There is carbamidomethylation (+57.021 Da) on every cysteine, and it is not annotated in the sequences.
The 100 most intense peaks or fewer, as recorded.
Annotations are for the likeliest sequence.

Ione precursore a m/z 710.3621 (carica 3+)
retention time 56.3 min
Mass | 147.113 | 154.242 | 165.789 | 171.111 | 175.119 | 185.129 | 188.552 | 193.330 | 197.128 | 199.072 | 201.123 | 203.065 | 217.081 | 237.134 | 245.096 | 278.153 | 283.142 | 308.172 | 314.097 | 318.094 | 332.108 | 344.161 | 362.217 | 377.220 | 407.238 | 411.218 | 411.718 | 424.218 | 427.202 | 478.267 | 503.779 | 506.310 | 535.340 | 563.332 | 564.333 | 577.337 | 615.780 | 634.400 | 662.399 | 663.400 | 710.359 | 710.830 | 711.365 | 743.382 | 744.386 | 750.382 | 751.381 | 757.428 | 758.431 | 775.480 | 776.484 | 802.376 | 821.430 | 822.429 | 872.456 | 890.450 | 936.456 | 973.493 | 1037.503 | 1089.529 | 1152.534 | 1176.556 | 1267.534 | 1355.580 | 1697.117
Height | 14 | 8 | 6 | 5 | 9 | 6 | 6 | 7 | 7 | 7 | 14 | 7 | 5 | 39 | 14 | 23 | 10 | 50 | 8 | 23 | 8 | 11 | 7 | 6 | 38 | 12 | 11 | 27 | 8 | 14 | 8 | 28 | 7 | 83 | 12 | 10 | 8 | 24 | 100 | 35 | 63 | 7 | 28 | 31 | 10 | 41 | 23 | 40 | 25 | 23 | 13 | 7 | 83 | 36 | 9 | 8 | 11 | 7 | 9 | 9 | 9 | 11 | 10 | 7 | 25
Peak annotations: 147.113 y1 +K, 278.153 y2 +M, 377.220 y3 +V, 478.267 y4 +T, 577.337 y5 +V, 821.430 y7 +PM[+15.9949], 411.218 y7++, 936.456 y8 +D, 1037.503 y9 +T, 1152.534 y10 +D, 1267.534 y11 +D, 237.134 b2 +VH, 308.172 b3 +A, 407.238 b4 +V, 506.310 b5 +V, 563.332 b6 +G, 662.399 b7 +V, 775.480 b8 +L, 757.428 y7-CH4SO, 872.456 y8-CH4SO, 634.400 a7, 710.359 prec+++, 171.111 int(AV), 199.072 int(DT-H2O), 201.123 int(LS), 203.065 int(SD), 217.081 int(DT), 245.096 int(PM[+15.9949]), 314.097 int(DDT-H2O), 318.094 int(SDD), 332.108 int(DDT), 411.718 y7++ iso1, 564.333 b6 iso1, 663.400 b7 iso1, 758.431 y7-CH4SO iso1, 776.484 b8 iso1, 822.429 y7 iso1
Sequence: VHAVVGVLSDDTDPM[+15.9949]VTVMK [0.99]
Modified residues: oxidation on M15; Monoisotopic mass: 2128.0544 Da; Precursor error: +4.7 ppm; Bond coverage: 17 of 19; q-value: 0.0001; Source protein: 26S proteasome regulatory subunit 4 (Rpt2, P48601)

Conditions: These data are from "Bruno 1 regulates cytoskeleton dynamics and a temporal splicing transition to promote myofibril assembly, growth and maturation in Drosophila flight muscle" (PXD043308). Species of origin: Drosophila melanogaster. Cleavage enzyme: trypsin. Acquired on Q Exactive HF with HCD.